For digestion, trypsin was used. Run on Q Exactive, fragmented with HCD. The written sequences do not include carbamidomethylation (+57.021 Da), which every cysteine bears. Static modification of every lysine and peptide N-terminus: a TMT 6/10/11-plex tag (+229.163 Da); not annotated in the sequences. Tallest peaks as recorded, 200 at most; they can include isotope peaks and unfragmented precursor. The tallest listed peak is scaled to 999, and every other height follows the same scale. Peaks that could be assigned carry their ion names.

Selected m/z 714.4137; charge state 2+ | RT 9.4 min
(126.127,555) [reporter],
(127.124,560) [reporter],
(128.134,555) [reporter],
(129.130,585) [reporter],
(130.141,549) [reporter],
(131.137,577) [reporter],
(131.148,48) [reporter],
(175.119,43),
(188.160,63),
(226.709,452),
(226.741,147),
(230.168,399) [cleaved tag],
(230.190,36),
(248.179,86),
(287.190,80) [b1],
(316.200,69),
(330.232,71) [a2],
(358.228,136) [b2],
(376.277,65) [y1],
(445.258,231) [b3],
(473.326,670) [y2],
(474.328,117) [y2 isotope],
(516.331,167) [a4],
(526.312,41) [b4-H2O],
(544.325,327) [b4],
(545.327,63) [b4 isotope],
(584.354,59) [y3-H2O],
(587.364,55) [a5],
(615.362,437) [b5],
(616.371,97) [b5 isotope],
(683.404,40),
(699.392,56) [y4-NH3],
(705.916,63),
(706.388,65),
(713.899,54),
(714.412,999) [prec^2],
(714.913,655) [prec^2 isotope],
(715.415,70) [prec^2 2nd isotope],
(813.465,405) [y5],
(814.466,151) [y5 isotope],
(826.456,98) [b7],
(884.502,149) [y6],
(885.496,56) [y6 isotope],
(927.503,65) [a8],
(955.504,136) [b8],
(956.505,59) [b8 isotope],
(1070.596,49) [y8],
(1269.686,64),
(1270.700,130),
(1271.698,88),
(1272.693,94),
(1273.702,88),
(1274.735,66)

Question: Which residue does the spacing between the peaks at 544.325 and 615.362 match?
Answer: The difference is 71.037, which corresponds to alanine (A), residue mass 71.037.

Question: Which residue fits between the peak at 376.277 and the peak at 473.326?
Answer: gap=97.049; residue=proline (P); residue mass=97.053

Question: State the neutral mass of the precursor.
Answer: The calculation (m/z − 1.00728) × 2 returns 1426.813 Da.

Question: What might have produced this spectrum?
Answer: GASVAPNEPK - 0.99

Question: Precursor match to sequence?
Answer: The expected m/z is 714.4166, making the error -4.0 ppm.

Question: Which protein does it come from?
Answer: Protein SGT1 homolog B (SGT1B, Q9SUT5), residues 96 to 105.

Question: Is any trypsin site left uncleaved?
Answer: None were missed.